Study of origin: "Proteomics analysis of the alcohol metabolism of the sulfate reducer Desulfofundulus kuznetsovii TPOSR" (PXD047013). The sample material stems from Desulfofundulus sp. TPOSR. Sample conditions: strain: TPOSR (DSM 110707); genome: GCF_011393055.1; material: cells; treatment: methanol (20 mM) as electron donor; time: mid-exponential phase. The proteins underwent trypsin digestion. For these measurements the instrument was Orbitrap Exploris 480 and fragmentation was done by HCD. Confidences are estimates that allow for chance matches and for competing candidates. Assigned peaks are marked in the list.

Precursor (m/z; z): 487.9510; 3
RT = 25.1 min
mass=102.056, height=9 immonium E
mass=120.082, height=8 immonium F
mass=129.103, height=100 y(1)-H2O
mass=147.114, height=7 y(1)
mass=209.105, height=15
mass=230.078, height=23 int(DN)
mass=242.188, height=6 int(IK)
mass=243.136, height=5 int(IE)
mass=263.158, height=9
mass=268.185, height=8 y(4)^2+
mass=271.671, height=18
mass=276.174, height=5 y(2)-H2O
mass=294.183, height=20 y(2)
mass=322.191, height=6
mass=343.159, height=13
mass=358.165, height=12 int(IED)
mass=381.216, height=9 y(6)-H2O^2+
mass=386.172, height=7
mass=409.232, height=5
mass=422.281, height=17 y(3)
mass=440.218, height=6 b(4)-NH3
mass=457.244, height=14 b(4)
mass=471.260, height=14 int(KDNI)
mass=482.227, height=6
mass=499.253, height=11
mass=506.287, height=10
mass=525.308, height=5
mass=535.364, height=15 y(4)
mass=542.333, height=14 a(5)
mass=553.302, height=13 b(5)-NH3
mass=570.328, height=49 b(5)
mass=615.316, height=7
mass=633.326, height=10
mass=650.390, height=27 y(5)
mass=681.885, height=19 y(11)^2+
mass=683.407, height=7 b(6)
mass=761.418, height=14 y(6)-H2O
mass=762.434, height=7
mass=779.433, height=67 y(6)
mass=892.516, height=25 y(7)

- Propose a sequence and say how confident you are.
  VKDNIIEDIKFK
Probability correct: 0.99

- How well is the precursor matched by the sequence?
  Referenced to the computed m/z of 487.9486, the error is +5.0 ppm.

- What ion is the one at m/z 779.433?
  m/z 779.433 = y(6); the last 6 residues (EDIKFK), charge 1+.